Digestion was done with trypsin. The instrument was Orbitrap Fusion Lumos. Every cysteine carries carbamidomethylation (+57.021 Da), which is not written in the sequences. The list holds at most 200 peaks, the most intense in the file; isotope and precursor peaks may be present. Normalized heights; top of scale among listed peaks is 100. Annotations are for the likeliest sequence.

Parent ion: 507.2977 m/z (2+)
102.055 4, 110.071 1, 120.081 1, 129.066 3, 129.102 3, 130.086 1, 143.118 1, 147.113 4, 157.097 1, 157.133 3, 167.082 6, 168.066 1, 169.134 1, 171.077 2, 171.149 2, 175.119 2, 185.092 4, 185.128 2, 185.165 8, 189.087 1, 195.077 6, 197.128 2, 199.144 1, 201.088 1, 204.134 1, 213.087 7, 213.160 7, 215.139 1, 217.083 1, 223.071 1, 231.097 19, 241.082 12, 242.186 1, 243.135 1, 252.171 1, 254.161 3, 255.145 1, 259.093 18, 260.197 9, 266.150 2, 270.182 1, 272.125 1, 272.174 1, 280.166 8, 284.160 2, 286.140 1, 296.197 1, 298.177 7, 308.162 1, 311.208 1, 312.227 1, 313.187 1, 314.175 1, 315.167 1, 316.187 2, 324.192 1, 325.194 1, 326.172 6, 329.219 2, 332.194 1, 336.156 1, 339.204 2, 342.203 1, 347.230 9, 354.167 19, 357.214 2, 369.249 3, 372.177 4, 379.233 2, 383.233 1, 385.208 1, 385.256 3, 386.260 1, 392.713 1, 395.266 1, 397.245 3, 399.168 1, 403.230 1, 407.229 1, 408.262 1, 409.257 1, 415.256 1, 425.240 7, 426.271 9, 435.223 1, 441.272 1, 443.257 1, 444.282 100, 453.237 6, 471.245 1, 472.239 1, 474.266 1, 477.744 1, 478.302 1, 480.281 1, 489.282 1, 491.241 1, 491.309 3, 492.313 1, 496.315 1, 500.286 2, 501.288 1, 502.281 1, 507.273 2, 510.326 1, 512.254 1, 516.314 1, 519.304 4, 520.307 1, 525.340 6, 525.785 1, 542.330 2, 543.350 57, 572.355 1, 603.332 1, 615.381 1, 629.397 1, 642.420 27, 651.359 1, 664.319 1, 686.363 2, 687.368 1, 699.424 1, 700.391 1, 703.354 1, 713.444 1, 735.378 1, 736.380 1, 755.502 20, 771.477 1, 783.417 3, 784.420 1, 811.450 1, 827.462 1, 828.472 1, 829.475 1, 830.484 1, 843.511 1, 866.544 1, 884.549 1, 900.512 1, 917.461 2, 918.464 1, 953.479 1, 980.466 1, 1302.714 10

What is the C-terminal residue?
Lysine, i.e. K.

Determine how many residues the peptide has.
Its length is 9 residues.

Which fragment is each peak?
y1: 147.113
y2: 260.197
y3: 347.230
y4: 444.282
y5: 543.350
y6: 642.420
y7: 755.502
y8: 884.549
b2: 259.093
b3: 372.177
b4: 471.245
y1-H2O: 129.102
y1-NH3: 130.086
y2-H2O: 242.186
y3-H2O: 329.219
y4-H2O: 426.271
y5-H2O: 525.340
y7-H2O++: 369.249
y8-H2O: 866.544
b2-H2O: 241.082
b3-H2O: 354.167
b4-H2O: 453.237
a1: 102.055
a2: 231.097
internal-PS-CO: 157.097
internal-PS-H2O: 167.082
internal-VP-CO: 169.134
internal-VV-CO: 171.149
internal-PS: 185.092
internal-LV-CO: 185.165
internal-VP: 197.128
internal-VV: 199.144
internal-LV: 213.160
internal-EL-CO: 215.139
internal-EL: 243.135
internal-VPS-H2O: 266.150
internal-PSL-H2O: 280.166
internal-VPS: 284.160
internal-VVP: 296.197
internal-PSL: 298.177
internal-LVV: 312.227
internal-ELV-H2O: 324.192
internal-ELV: 342.203
internal-VPSL: 397.245
internal-ELVV: 441.272
internal-ELV-H2O 13C: 325.194

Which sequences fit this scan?
EELVVPSLK
Match probability: 99%

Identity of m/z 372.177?
It is b3 at m/z 372.177: the first 3 residues (EEL), charge 1+.

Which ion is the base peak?
m/z 444.282, ion y4, the last 4 residues (PSLK), charge 1+.